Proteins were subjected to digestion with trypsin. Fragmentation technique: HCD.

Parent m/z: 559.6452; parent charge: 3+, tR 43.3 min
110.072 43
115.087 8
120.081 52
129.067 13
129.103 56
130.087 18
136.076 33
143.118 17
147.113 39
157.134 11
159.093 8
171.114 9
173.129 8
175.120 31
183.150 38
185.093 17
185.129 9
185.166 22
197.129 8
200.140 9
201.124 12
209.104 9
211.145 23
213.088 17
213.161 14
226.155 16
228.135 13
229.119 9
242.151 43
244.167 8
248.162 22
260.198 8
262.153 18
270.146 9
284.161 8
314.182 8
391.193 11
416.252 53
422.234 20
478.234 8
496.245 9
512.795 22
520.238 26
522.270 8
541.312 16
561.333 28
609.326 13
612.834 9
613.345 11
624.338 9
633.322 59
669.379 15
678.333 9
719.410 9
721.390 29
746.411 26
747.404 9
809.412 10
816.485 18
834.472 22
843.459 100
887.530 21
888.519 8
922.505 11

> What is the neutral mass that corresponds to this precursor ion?
It is 1675.914 Da, since (m/z − 1.00728) × 3 gives that value.

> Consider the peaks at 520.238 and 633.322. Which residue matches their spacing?
Between the peaks lies a gap of 113.084, matching leucine or isoleucine (L/I), for which the residue mass is 113.084.

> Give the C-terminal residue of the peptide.
R, arginine.

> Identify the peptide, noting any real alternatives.
PKPDPSVLPIIEESR
P(correct): 99%

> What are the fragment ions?
- 175.120: y1+
- 226.155: b2+
- 262.153: y2+
- 284.161: int(PSV)
- 391.193: y3+
- 422.234: y7++
- 496.245: int(PDPSV)
- 520.238: y4+
- 609.326: int(PDPSVL)
- 633.322: y5+
- 721.390: b7+
- 746.411: y6+
- 834.472: b8+
- 843.459: y7+

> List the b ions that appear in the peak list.
b2, b7 and b8.

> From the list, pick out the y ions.
y1, y2, y3, y4, y5, y6 and y7.

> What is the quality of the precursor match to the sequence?
Calc. m/z 559.6454, error -0.4 ppm.